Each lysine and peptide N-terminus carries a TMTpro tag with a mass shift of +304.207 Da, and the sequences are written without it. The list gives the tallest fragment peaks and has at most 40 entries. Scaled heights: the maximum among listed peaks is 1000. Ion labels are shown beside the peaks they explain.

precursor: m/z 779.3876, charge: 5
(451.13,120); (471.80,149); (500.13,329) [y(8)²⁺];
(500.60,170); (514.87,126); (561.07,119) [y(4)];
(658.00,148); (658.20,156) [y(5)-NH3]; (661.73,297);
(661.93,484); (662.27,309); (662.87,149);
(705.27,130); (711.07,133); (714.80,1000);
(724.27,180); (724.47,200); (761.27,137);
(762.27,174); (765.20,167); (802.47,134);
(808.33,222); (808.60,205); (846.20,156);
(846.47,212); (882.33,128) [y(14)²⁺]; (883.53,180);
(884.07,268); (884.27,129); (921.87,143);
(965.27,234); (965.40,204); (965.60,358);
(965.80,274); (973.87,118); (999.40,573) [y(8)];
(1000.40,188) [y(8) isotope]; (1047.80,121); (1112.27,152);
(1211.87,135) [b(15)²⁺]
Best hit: ADNNFNKEQQNAFYEILN[Deamidated]MPNLNEEQR, probability 0.10 / ADNNFN[Deamidated]KEQQNAFYEILNMPNLNEEQR, probability 0.10 / ADNNFNKEQQN[Deamidated]AFYEILNMPNLNEEQR, probability 0.10 / ADN[Deamidated]NFNKEQQNAFYEILNMPNLNEEQR, probability 0.10 / something unlisted, probability 0.60
Too few site-determining ions to place the modification firmly.
Measured neutral mass: 3891.902 Da

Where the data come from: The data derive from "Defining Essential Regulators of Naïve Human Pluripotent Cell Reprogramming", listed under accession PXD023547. The biological source of the sample is Homo sapiens. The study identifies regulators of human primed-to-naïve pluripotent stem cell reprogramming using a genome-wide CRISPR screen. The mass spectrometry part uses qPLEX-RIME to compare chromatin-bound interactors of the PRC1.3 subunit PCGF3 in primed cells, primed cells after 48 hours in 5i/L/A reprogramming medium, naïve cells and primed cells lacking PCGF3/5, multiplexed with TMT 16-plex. Sample conditions: material: pluripotent stem cell chromatin; extract: anti-PCGF3+5 chromatin immunoprecipitation (RIME). Digestion of the proteins employed trypsin. Tandem mass spectra were obtained on Orbitrap Fusion Lumos by means of CID fragmentation. Fragments were measured at unit resolution, so match them within 0.5 m/z.